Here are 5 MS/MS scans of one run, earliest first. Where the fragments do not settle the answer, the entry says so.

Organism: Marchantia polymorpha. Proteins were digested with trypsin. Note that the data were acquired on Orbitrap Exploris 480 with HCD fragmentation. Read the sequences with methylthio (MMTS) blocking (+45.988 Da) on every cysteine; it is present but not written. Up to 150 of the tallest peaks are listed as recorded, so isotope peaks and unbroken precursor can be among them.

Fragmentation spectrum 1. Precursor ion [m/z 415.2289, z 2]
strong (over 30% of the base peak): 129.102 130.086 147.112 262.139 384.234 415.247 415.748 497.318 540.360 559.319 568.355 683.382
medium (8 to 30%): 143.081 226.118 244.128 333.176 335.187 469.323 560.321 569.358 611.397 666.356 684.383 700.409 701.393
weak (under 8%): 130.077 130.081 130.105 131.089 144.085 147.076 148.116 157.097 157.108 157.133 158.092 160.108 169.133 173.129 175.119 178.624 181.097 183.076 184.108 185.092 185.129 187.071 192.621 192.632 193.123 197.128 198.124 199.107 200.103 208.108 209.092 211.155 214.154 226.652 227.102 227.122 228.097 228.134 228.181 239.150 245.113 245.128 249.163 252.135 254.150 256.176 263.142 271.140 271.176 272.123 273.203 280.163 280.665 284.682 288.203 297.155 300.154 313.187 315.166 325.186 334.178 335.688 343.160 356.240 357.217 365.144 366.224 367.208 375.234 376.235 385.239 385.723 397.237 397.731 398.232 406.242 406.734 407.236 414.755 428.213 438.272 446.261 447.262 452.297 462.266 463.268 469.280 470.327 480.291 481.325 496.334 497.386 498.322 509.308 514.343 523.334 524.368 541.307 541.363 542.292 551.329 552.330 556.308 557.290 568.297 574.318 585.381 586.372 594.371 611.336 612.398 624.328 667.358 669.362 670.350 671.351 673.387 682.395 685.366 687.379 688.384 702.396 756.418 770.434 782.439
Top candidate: AAQPSSLR [fairly confident, 90%]
Mods: none
Marked peaks:
* 143.081 = b2
* 144.085 = b2 isotope
* 157.108 = y1-H2O
* 158.092 = y1-NH3
* 175.119 = y1
* 271.140 = b3
* 271.176 = y2-NH3
* 280.163 = y5^2
* 280.665 = y5^2 isotope
* 288.203 = y2
* 335.187 = y6-H2O^2
* 335.688 = y6-H2O^2 isotope
* 375.234 = y3
* 376.235 = y3 isotope
* 462.266 = y4
* 463.268 = y4 isotope
* 541.307 = y5-H2O
* 542.292 = y5-NH3
* 559.319 = y5
* 560.321 = y5 isotope
* 669.362 = y6-H2O
* 670.350 = y6-NH3
* 671.351 = y6-NH3 isotope
* 687.379 = y6
* 688.384 = y6 isotope
Further peaks fit a co-eluting peptide: RVQLADK/2 at m/z 415.25, with y1 147.112, b2 256.176, y2 262.139, y3 333.176, b3 384.234, y4 446.261, b4 497.318, b5 568.355, y5 574.318, y6 673.387, b6 683.382

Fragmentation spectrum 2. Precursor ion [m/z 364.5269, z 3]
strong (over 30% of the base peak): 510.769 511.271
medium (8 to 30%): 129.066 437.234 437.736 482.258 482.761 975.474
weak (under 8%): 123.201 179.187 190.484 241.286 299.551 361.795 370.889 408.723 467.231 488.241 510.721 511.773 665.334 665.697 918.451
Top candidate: no peptide assigned

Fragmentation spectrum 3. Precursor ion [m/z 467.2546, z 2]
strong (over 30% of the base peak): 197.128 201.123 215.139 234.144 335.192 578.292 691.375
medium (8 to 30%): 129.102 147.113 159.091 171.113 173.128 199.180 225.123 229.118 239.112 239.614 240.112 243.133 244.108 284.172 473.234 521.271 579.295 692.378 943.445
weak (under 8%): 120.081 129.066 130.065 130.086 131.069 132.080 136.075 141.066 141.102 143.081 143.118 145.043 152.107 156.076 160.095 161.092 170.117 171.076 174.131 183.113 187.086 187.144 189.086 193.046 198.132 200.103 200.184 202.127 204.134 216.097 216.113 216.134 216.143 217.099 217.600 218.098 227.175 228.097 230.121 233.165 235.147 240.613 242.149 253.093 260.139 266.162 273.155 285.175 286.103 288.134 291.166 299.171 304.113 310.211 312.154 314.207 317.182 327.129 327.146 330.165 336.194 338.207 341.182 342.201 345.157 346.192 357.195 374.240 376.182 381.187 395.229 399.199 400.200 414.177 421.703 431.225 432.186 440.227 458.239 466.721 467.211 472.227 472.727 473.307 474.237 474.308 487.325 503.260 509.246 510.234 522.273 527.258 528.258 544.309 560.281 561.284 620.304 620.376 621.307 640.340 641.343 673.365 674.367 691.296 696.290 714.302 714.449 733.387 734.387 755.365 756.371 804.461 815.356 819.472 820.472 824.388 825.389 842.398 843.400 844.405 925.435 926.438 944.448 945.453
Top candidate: ELLGWTSK [confident, 98%]
Mods: none
Marked peaks:
* 129.102 = y1-H2O
* 130.086 = y1-NH3
* 143.118 = int(LG-CO)
* 147.113 = y1
* 159.091 = immonium W
* 160.095 = immonium W isotope
* 161.092 = int(TS-CO)
* 171.076 = int(TS-H2O)
* 171.113 = int(LG)
* 189.086 = int(TS)
* 215.139 = a2
* 216.113 = int(GW-CO)
* 216.134 = y2-H2O
* 225.123 = b2-H2O
* 234.144 = y2
* 235.147 = y2 isotope
* 243.133 = b2
* 244.108 = int(GW)
* 260.139 = int(WT-CO)
* 288.134 = int(WT)
* 317.182 = y3-H2O
* 327.146 = int(GWT-H2O)
* 335.192 = y3
* 336.194 = y3 isotope
* 338.207 = b3-H2O
* 345.157 = int(GWT)
* 346.192 = y6^2
* 395.229 = b4-H2O
* 432.186 = int(GWTS)
* 458.239 = int(LGWT)
* 503.260 = y4-H2O
* 521.271 = y4
* 522.273 = y4 isotope
* 560.281 = y5-H2O
* 561.284 = y5-H2O isotope
* 578.292 = y5
* 579.295 = y5 isotope
* 673.365 = y6-H2O
* 674.367 = y6-H2O isotope
* 691.375 = y6
* 692.378 = y6 isotope
* 804.461 = y7
Further peaks fit a co-eluting peptide: LLDLTSDLQDHK/3 at m/z 466.58, with b2 227.175, y2 284.172, b3 342.201, y3 399.199, y4 527.258, y5 640.340, y6 755.365, y7 842.398, y8 943.445

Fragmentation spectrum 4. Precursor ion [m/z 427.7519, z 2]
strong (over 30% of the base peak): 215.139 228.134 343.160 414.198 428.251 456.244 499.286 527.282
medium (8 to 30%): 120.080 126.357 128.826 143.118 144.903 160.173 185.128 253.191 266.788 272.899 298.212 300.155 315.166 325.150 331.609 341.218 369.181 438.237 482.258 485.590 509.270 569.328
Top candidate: LDGGIIAVP [leaning, 65%]
Marked peaks:
* 215.139 = y2
* 228.134 = int(GGI)
* 298.212 = int(IIA)
* 315.166 = a4
* 325.150 = b4-H2O
* 341.218 = int(GGII)
* 343.160 = b4
* 428.251 = a5
* 438.237 = b5-H2O
* 456.244 = b5
* 569.328 = b6

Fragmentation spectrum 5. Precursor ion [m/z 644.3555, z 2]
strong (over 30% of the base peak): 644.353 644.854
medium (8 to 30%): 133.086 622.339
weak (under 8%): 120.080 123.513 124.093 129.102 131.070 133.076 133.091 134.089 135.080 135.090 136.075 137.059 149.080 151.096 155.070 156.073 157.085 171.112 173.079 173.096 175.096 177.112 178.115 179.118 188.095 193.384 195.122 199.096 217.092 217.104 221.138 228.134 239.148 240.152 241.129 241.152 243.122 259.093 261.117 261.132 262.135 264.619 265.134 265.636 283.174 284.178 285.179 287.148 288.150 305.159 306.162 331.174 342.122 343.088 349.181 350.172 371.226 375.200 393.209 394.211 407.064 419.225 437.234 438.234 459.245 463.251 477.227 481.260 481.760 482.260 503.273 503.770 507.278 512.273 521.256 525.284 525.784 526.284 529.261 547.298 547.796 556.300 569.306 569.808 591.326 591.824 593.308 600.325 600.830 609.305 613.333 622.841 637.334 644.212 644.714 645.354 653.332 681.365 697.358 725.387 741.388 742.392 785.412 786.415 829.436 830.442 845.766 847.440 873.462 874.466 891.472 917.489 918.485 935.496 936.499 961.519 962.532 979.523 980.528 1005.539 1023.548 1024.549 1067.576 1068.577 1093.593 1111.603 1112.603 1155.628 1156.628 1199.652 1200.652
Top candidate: unassigned